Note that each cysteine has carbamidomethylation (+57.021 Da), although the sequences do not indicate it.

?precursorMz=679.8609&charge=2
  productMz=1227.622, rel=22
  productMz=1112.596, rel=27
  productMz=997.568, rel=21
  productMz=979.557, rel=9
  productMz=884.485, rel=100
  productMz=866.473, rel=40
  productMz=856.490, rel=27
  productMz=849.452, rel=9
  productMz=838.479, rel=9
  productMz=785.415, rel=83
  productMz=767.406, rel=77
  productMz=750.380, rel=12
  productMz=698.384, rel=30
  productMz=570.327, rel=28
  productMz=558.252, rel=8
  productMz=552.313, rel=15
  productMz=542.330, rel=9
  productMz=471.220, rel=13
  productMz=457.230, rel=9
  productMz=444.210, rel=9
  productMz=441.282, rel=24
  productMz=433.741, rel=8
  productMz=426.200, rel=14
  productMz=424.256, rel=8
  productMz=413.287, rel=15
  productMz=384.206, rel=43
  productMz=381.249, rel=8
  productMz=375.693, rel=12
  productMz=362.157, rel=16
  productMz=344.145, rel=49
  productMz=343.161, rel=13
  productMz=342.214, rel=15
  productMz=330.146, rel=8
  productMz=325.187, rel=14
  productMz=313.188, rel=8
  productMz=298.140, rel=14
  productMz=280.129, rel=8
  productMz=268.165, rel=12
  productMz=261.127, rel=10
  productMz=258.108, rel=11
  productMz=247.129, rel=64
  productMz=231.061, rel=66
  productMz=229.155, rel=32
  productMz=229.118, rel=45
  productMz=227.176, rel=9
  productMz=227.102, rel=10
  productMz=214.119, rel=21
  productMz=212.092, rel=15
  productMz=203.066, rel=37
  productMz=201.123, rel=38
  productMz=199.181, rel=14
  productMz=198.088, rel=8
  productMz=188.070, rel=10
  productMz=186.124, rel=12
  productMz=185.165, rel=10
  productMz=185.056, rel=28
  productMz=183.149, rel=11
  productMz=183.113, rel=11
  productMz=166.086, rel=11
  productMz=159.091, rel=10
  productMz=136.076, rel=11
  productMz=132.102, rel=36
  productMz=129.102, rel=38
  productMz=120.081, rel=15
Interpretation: KVNVEQSVIDDL
Match probability: 0.99
Could also be: -
PTMs: none
Explained intensity: 72%
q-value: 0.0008
From protein: Epoxide hydrolase (CELE_W01A11.1, Q23068)
Protein positions: 53-64
Protein's organism: Caenorhabditis elegans
Observed mass: 1357.707 Da
Interpreted peaks: b8 = 884.485; b7 = 785.415; b7-H2O = 767.406; int. DD = 231.061; y2 = 247.129; y3-H2O = 344.145; y2-H2O = 229.118; b7-H2O 2+ = 384.206; b8-H2O = 866.473; int. DD-CO = 203.066; y1 = 132.102; b6 = 698.384; b5 = 570.327; b10 = 1112.596; a8 = 856.490; b4 = 441.282; b11 = 1227.622; int. VN = 214.119; b9 = 997.568; y3 = 362.157; b3 = 342.214; a4 = 413.287; b5-H2O = 552.313; b3-NH3 = 325.187; int. NVE = 343.161; int. NVEQ = 471.220; int. VN-CO = 186.124; int. EQ = 258.108; y4-H2O = 457.230; a5 = 542.330; int. VEQS = 444.210; b9-H2O = 979.557; int. VNV = 313.188; b4-NH3 = 424.256; b8-H2O 2+ = 433.741

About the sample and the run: Organism of origin: Caenorhabditis elegans. The sample: strain: syp-4::ha(ie29); gfp::cosa-1(meIs8); genotype: HA-tagged SYP-4, GFP-tagged COSA-1; material: meiotic nuclei from germline; time: young adult (48 hours after L1); medium: peptone-enriched nematode growth medium with E. coli OP50; treatment: bait: anti-HA antibody (SYP-4::HA); extract: anti-HA immunoprecipitation, in-gel digestion. Enzyme: chymotrypsin.